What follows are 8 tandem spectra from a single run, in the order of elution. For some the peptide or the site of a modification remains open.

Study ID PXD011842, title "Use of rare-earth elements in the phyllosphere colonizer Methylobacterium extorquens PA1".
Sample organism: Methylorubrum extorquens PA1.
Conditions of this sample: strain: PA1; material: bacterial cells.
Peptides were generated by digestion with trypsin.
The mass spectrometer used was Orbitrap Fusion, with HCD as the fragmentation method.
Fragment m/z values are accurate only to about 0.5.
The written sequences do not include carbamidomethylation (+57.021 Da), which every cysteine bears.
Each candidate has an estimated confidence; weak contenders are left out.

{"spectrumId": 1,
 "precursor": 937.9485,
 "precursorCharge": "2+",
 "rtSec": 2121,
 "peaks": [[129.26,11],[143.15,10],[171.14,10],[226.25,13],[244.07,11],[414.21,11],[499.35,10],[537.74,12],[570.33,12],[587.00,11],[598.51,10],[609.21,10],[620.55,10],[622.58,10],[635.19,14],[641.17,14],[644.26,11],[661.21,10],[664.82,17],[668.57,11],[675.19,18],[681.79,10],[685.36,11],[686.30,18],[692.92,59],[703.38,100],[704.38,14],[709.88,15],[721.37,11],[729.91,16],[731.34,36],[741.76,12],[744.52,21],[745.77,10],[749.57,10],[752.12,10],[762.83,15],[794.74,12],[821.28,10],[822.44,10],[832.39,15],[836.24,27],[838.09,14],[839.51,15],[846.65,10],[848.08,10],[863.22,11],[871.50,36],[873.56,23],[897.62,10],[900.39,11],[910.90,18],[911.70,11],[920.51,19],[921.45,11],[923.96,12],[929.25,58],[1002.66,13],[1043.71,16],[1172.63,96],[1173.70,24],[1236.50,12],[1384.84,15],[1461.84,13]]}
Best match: GLDQPKPHGLETN(+0.98)GPQAD
Reliability: probable
Also possible: GLDQPKPHGLETNGPQ(+0.98)AD (outside chance)
Localization is not certain.
Modified residues: deamidation on N13; Mass error: +1.0 ppm; Intensity explained: 47%; Bonds covered: 8 of 17; From protein: Methionine aminopeptidase (map, A0AAX3WL70); Species: Methylorubrum extorquens
Matched peaks for the leading candidate: [(703.38, "y7"), (832.39, "y8 +E"), (1002.66, "y10 +GL"), (570.33, "y11^2 +H"), (1236.50, "y12 +P"), (1461.84, "y14 +PK"), (731.34, "y14^2"), (171.14, "b2 +GL"), (414.21, "b4 +DQ"), (873.56, "b8"), (1043.71, "b10 +GL"), (1172.63, "b11 +E"), (587.00, "b11^2"), (871.50, "b17^2"), (685.36, "y7-H2O"), (686.30, "y7-NH3"), (143.15, "a2"), (929.25, "prec-H2O^2"), (704.38, "y7+i"), (1173.70, "b11+i")]

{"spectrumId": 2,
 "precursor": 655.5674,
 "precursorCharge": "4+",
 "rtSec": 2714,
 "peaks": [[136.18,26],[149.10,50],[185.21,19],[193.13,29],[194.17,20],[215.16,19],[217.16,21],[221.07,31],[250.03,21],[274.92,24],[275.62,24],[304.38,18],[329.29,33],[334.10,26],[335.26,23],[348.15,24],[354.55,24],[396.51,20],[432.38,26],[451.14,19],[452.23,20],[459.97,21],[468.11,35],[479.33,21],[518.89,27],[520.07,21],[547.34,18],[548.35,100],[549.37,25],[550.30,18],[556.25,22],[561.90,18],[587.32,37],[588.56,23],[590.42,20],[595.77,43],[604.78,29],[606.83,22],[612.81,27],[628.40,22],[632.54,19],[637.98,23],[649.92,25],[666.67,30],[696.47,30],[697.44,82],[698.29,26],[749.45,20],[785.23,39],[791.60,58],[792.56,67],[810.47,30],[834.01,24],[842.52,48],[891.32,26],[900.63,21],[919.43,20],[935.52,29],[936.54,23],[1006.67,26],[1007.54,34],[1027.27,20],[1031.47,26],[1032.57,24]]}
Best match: LVEHGVNADTGDLYKSENQPFER picked at isotope +1
Reliability: uncertain
Also possible: LVEHGVNADTGDLYKSEN(+0.98)QPFER (outside chance); LVEHGVNADTGDLYKSENQ(+0.98)PFER (outside chance)
Matched peaks for the leading candidate: [(451.14, "y3 +FER"), (548.35, "y4 +P"), (274.92, "y4^2"), (919.43, "y7 +ENQ"), (791.60, "y13^2"), (842.52, "y14^2 +T"), (479.33, "b4"), (749.45, "b7 +GVN"), (468.11, "b9^2 +AD"), (518.89, "b10^2 +T"), (547.34, "b11^2 +G"), (604.78, "b12^2 +D"), (595.77, "b12-H2O^2"), (185.21, "a2"), (935.52, "b9 or y16^2"), (136.18, "imm Y"), (549.37, "y4+i")]

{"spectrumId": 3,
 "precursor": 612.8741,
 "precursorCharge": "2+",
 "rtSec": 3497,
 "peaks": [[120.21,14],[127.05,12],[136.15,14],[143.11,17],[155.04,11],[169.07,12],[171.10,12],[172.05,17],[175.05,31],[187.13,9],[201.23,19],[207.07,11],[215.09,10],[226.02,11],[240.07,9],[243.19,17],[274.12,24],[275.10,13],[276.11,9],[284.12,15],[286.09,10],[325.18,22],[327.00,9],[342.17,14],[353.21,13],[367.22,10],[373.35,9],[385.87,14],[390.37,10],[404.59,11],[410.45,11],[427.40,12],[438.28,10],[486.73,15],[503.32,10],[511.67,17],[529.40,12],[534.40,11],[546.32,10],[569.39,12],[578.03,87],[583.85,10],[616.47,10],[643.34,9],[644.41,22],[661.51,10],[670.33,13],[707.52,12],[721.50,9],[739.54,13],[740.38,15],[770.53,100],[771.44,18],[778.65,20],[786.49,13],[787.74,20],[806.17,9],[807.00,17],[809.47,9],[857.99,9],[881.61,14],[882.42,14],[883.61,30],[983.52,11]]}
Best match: (+43.01)-KAVLPVAGLGTR
Reliability: probable
Also possible: none in contention
Modified residues: carbamylation on the N-terminus; Mass error: -1.1 ppm; Intensity explained: 32%; Bonds covered: 6 of 11; From protein: UTP--glucose-1-phosphate uridylyltransferase (galU, A0A2N9AP30); Species: Methylorubrum extorquens
Matched peaks: [(175.05, "y1 +R"), (503.32, "y5"), (770.53, "y8 +PVA"), (385.87, "y8^2"), (883.61, "y9 +L"), (172.05, "b1 +(+43.01)-K"), (243.19, "b2 +A"), (342.17, "b3 +V"), (226.02, "b2-NH3"), (325.18, "b3-NH3"), (438.28, "b4-NH3"), (534.40, "b5-H2O"), (215.09, "a2"), (427.40, "a4"), (771.44, "y8+i")]

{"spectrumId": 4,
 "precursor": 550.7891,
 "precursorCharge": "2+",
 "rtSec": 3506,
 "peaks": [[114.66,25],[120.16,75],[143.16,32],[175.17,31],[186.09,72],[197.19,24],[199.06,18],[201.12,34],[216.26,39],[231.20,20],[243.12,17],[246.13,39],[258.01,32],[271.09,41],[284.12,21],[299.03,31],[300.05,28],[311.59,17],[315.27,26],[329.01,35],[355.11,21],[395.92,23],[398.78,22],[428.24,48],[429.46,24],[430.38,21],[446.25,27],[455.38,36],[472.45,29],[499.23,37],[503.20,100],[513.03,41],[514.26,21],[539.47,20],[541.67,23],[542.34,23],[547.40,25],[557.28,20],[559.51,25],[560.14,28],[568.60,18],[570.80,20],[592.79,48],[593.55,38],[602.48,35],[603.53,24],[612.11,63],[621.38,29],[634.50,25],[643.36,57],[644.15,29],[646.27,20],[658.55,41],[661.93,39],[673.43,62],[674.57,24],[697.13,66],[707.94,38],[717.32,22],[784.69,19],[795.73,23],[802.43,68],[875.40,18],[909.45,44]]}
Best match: (+43.01)-AAIEAVGAEAR
Reliability: probable
Also possible: none in contention
Modified residues: carbamylation on the N-terminus; Mass error: +1.3 ppm; Intensity explained: 28%; Bonds covered: 8 of 10; From protein: 6,7-dimethyl-8-ribityllumazine synthase (ribH, A9VYV8); Species: Methylorubrum extorquens
Matched peaks: [(175.17, "y1 +R"), (246.13, "y2 +A"), (446.25, "y4 +AE"), (503.20, "y5 +G"), (602.48, "y6 +V"), (673.43, "y7 +A"), (802.43, "y8 +E"), (186.09, "b2 +(+43.01)-AA"), (428.24, "b4 +IE"), (499.23, "b5 +A"), (271.09, "a3"), (541.67, "prec-H2O^2"), (674.57, "y7+i")]

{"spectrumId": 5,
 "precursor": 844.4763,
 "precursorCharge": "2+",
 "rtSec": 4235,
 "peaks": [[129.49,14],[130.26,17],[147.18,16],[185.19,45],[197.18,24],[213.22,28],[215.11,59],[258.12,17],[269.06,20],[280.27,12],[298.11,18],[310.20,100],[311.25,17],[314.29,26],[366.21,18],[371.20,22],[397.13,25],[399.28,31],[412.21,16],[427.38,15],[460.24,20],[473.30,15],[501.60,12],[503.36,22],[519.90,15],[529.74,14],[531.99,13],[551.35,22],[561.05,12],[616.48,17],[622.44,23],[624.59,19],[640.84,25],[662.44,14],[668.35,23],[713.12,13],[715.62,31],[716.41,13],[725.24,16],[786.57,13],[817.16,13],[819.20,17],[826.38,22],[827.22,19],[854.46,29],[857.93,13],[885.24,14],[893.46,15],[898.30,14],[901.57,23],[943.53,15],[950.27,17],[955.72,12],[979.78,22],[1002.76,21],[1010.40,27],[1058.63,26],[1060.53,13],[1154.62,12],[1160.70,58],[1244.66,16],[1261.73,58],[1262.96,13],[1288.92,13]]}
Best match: ITIVTTGTN(+0.98)AVIDQIK
Reliability: probable
Also possible: none in contention
Modified residues: deamidation on N9; Mass error: -1.4 ppm; Intensity explained: 36%; Bonds covered: 10 of 15; From protein: Acetolactate synthase small subunit (ilvN, A0A1S1P219); Species: Methylorubrum extorquens
Matched peaks: [(147.18, "y1 +K"), (503.36, "y4 +DQI"), (616.48, "y5 +I"), (715.62, "y6 +V"), (786.57, "y7 +A"), (901.57, "y8 +N(+0.98)"), (1002.76, "y9 +T"), (1160.70, "y11 +TG"), (1261.73, "y12 +T"), (215.11, "b2 +IT"), (427.38, "b4 +IV"), (1244.66, "y12-NH3"), (197.18, "b2-H2O"), (310.20, "b3-H2O"), (399.28, "a4")]

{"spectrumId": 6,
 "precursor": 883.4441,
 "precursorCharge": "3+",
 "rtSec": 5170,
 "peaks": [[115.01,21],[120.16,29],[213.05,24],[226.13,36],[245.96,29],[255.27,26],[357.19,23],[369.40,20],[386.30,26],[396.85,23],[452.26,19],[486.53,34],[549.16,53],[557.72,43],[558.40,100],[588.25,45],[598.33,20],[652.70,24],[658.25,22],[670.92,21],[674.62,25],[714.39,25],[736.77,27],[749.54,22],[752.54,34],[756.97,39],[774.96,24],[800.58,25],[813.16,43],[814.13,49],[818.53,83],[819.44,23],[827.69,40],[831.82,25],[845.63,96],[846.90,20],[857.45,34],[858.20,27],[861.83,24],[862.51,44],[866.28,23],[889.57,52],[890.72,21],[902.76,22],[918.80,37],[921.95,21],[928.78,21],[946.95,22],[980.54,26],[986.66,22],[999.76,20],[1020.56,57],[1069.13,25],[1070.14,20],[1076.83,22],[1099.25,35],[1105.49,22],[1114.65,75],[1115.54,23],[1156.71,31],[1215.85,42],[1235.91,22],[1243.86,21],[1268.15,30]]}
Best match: LVSGEWTATMNLTEPQAGSDLSALR picked at isotope +1
Reliability: probable
Also possible: none in contention
Modified residues: none; Intensity explained: 23%; Bonds covered: 10 of 24; From protein: 3-methylmercaptopropionyl-CoA dehydrogenase (KEC54_23040, A0AAX3WFE2); Species: Methylorubrum extorquens
Matched peaks: [(674.62, "y6"), (818.53, "y8 +GS"), (889.57, "y9 +A"), (1114.65, "y11 +PQ"), (1243.86, "y12 +E"), (902.76, "y17^2"), (213.05, "b2 +LV"), (357.19, "b4 +SG"), (486.53, "b5 +E"), (652.70, "b12^2"), (800.58, "y8-H2O"), (819.44, "y8+i"), (890.72, "y9+i"), (1115.54, "y11+i")]

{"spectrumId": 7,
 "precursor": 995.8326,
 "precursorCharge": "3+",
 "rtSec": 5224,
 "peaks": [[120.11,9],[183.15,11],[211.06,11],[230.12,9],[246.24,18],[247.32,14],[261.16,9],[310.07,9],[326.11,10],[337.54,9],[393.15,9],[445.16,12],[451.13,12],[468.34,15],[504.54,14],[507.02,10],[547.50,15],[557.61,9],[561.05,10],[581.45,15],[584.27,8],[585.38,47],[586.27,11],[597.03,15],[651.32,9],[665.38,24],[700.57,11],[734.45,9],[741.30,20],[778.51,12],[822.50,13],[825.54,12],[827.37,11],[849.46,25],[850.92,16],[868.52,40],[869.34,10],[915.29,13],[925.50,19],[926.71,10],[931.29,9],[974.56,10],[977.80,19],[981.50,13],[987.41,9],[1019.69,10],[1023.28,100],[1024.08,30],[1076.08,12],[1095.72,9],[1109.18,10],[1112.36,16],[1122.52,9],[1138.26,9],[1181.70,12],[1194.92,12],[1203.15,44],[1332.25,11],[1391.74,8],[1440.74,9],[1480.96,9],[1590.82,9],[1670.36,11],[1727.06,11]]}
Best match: LPLGSLPYVPPDSYPYYHPQDPLEAR picked at isotope +1
Reliability: probable
Also possible: none in contention
Modified residues: none; Intensity explained: 32%; Bonds covered: 9 of 25; From protein: Transglutaminase-like domain-containing protein (TK0001_2289, A0A2N9ANF7); Species: Methylorubrum extorquens
Matched peaks: [(246.24, "y2 +AR"), (585.38, "y5 +PLE"), (925.50, "y8 +PQD"), (868.52, "y14^2"), (974.56, "y16^2 +PD"), (1023.28, "y17^2 +P"), (211.06, "b2 +LP"), (468.34, "b5 +LGS"), (581.45, "b6 +L"), (1019.69, "b10-H2O"), (183.15, "a2"), (586.27, "y5+i")]

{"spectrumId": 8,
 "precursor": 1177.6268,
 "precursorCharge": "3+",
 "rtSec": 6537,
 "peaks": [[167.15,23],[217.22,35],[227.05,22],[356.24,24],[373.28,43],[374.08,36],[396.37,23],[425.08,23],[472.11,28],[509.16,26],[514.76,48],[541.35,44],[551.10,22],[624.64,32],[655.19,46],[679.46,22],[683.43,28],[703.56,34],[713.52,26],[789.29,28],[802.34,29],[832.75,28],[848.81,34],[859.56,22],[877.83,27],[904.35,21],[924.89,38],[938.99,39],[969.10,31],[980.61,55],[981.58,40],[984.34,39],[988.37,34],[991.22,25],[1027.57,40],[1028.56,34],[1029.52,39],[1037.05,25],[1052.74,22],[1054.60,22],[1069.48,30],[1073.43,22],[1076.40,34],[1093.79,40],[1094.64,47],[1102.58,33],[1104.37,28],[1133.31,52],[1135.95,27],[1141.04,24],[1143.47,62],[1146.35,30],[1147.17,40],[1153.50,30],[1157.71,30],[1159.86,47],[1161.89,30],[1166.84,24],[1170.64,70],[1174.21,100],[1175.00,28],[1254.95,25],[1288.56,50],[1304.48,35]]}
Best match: AAGLALQQAGVIPASTDVAAAVEGLIDPQFNPAPTR picked at isotope +1
Reliability: favoured
Also possible: AAGLALQQAGVIPASTDVAAAVEGLIDPQ(+0.98)FNPAPTR (outside chance)
A deamidated peptide is hard to tell from a heavier isotope of the unmodified one.
Matched peaks for the leading candidate: [(373.28, "y3 +PTR"), (541.35, "y5 +PA"), (802.34, "y7 +FN"), (1027.57, "y9 +PQ"), (713.52, "y13^2"), (1170.64, "y23^2"), (980.61, "b11"), (1093.79, "b12 +I"), (832.75, "b18^2"), (938.99, "b21^2 +AAA"), (356.24, "y3-NH3 or a5"), (981.58, "b11+i")]